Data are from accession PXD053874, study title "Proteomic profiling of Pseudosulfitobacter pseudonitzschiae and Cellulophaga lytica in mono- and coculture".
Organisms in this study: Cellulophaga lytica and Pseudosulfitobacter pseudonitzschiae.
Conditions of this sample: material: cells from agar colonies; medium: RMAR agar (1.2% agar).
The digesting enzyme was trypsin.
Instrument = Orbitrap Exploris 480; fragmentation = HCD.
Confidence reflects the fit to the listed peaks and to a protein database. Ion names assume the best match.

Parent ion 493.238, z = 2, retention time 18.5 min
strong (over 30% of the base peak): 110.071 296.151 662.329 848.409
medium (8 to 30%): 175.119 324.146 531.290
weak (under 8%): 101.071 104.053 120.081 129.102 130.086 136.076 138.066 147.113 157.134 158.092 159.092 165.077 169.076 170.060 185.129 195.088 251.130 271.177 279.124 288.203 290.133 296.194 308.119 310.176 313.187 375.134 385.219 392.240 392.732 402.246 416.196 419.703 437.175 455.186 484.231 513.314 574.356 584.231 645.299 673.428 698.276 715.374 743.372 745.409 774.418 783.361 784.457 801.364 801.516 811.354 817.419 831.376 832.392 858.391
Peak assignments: [(175.12, "y1+"), (288.20, "y2+"), (402.25, "y3+"), (531.29, "y4+"), (662.33, "y5+"), (848.41, "y6+"), (324.15, "b2+"), (455.19, "b3+"), (584.23, "b4+"), (698.28, "b5+"), (811.35, "b6+"), (158.09, "y1-NH3+"), (271.18, "y2-NH3+"), (385.22, "y3-NH3+"), (645.30, "y5-NH3+"), (831.38, "y6-NH3+"), (416.20, "y6-NH3++"), (437.18, "b3-H2O+"), (296.15, "a2+"), (783.36, "a6+"), (484.23, "precursor-H2O++"), (375.13, "internal MEN"), (104.05, "immonium M"), (110.07, "immonium H"), (159.09, "immonium W")]
First choice: HWMENIR (99%)
Molecular formula: C43H64N14O11S; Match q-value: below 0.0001; Protein match: Valine--tRNA ligase (valS, F0RAM1); Residues: 393-399; Precursor neutral mass: 984.461 Da; Residues the ladder does not order: none